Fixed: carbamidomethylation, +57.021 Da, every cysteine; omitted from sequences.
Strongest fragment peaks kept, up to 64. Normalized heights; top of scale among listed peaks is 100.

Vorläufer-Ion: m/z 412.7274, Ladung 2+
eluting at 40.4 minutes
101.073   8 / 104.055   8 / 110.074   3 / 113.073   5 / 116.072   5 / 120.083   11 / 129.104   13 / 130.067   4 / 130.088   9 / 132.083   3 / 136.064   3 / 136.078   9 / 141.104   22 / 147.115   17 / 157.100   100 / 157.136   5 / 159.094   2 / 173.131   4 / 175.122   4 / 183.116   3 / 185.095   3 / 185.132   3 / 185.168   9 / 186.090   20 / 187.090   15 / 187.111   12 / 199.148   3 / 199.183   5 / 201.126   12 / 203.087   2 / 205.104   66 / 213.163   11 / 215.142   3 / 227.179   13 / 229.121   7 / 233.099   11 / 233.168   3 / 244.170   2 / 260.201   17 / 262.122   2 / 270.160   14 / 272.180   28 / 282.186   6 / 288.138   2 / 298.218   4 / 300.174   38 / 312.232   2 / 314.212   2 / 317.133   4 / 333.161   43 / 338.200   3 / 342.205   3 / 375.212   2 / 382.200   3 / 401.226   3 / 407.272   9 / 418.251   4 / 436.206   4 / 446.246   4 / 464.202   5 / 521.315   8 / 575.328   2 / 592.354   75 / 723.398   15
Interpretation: TMANFIK [0.99]
Chemical formula: C37H61N9O10S
Precursor error: +17.0 ppm
Bonds covered: 6 of 6
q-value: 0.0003
What each peak is: 104.055 (imm(M)), 120.083 (imm(F)), 129.104 (y1-18), 130.088 (y1-17), 147.115 (y1), 205.104 (a2), 233.099 (b2), 260.201 (y2), 317.133 (internal MAN), 333.161 (internal ANF), 407.272 (y3), 446.246 (internal ANFI), 464.202 (internal MANF), 521.315 (y4), 575.328 (y5-17), 592.354 (y5), 723.398 (y6)

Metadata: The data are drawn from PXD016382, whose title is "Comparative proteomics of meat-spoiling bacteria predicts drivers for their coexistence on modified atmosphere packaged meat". Sample conditions: material: bacterial cells; medium: meat simulation medium; time: exponential growth phase. Cleavage enzyme: trypsin. Mass spectrometer: Q Exactive HF-X. Fragmentation method: HCD.